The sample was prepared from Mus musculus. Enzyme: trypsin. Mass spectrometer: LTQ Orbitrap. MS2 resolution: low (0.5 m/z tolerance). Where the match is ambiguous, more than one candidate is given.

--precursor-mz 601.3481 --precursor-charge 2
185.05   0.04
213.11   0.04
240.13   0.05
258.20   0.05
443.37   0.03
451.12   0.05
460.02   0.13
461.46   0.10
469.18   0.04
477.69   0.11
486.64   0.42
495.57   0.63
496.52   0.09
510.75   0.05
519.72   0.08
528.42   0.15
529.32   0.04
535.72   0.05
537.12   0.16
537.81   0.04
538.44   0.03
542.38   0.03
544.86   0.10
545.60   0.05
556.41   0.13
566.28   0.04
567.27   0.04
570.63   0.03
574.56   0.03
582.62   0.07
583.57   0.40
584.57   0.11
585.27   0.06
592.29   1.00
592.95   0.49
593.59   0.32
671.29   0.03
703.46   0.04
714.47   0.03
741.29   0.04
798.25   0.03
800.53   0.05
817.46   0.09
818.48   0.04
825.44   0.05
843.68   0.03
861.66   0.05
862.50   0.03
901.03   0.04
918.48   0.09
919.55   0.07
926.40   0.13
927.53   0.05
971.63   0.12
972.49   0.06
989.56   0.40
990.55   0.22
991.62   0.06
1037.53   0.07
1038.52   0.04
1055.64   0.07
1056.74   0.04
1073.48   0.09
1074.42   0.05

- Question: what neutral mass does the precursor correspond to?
  1200.682 Da. Working: subtract the proton mass 1.00728 from the m/z, then multiply by 2.

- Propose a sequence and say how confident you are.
  IVATNNKGKEK
Assignment confidence: 0.99

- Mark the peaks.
  precursor-H2O++	592.29
y9++	495.57
y9	989.56
y9 13C	990.55
b10++	528.42
y8++	460.02
b9	926.40
y10++	544.86
y4	461.46
y7	817.46
y8	918.48
b10	1055.64
b10-H2O	1037.53
b9 13C	927.53
y2-H2O	258.20
b2	213.11
y6	703.46
y7 13C	818.48
b7	741.29
b10 13C	1056.74

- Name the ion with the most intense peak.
  The ion at m/z 592.29 is precursor-H2O++, corresponding to the whole peptide after loss of water.

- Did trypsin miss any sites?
  2, C-terminal to K7 and K9.

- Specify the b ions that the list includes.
  b2, b7, b9 and b10.

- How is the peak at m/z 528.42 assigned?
  Ion: b10++. m/z: 528.42. Corresponds to the first 10 residues (IVATNNKGKE), charge 2+.